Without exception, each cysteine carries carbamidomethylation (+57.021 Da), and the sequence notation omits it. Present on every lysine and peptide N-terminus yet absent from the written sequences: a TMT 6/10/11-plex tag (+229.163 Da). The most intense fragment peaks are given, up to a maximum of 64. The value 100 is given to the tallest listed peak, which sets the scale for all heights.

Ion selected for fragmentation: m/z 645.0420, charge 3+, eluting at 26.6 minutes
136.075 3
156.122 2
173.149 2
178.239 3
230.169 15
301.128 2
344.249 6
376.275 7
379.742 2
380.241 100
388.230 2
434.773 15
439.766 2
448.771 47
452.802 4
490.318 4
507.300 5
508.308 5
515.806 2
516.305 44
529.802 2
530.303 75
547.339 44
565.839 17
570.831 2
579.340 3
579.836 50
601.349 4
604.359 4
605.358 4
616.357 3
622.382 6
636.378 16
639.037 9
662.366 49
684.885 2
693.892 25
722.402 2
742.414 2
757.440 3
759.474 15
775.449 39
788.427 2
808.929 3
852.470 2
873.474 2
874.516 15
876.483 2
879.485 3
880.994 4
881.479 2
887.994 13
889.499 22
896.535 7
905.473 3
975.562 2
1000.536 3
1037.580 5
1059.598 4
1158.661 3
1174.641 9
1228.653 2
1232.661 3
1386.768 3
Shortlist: {"KGDHYVLN[+0.9840]GNK": "secure, 99%"}
Modified residues: deamidation on N8 | Molecular formula: C78[13C]12H144N19[15N]3O24 | Calculated monoisotopic mass: 1932.1037 Da | Matched intensity: 73% | Bonds covered: 8 of 10 | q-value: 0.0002 | Protein's organism: Felis catus | Observed mass: 1932.104 Da | Order not fixed by the main ion series: K1-D3
Labelled peaks:
immonium Y: 136.08
whole tag: 230.17
HY internal: 301.13
y1: 376.28
b3^2: 380.24
y5^2: 388.23
b4-H2O^2: 439.77
b4^2: 448.77
y2: 490.32
b5^2: 530.30
y3: 547.34
b6-H2O^2: 570.83
b6^2: 579.84
b7^2: 636.38
prec-H2O^3: 639.04
y4: 662.37
b8-H2O^2: 684.89
b8^2: 693.89
b9^2: 722.40
b3: 759.47
y5: 775.45
y6: 874.52
b4: 896.54
y7: 1037.58
b5: 1059.60
b6: 1158.66
y8: 1174.64
b8: 1386.77

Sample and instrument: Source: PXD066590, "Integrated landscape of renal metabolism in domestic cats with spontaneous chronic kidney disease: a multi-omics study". The origin of the sample is Felis catus. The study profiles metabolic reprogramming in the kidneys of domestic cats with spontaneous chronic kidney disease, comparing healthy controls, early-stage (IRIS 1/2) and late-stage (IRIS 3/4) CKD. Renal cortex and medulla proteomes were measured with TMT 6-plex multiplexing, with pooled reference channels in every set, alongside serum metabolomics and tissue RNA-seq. The digesting enzyme was trypsin. What were the spectra measured on? Orbitrap Fusion Lumos.